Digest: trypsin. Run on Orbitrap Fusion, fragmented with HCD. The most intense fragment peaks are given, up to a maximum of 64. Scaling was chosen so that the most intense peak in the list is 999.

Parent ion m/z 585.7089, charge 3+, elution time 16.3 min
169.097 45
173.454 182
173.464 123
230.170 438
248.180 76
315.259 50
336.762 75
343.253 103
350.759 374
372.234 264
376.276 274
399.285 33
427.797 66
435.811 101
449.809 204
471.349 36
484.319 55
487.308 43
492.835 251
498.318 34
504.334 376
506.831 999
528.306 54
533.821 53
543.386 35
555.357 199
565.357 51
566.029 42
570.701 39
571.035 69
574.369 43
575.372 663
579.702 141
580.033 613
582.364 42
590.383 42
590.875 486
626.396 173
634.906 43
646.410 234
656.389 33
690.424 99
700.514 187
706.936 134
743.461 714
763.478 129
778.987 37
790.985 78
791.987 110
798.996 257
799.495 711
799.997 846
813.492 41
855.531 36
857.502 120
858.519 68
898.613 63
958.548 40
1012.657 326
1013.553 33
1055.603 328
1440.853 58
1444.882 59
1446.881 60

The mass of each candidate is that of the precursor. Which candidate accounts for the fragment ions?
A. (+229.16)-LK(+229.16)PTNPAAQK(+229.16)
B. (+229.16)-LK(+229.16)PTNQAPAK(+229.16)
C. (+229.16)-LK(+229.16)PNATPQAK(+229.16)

A, namely (+229.16)-LK(+229.16)PTNPAAQK(+229.16). b and y ion matches: 23 for A, 17 for B and 12 for C.

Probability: 99%
Fragment annotation: b5^2+ (506.83); y5 (743.46); y3 (575.37); prec-17^3+ (580.03); b7^2+ (590.88); cleaved tag (230.17); y2 (504.33); b2^2+ (350.76); y8 (1055.60); b5 (1012.66); y1 (376.28); y5^2+ (372.23); y4 (646.41); b4^2+ (449.81); b6^2+ (555.36); b2 (700.51); b8^2+ (626.40); prec-18^3+ (579.70); y9^2+ (706.94); y6 (857.50); b1 (343.25); b9^2+ (690.42); b4 (898.61); y8^2+ (528.31); a1 (315.26); internal PA (169.10); y2-17 (487.31); b7-17^2+ (582.36); y7 (958.55); b5-17^2+ (498.32); b3^2+ (399.29)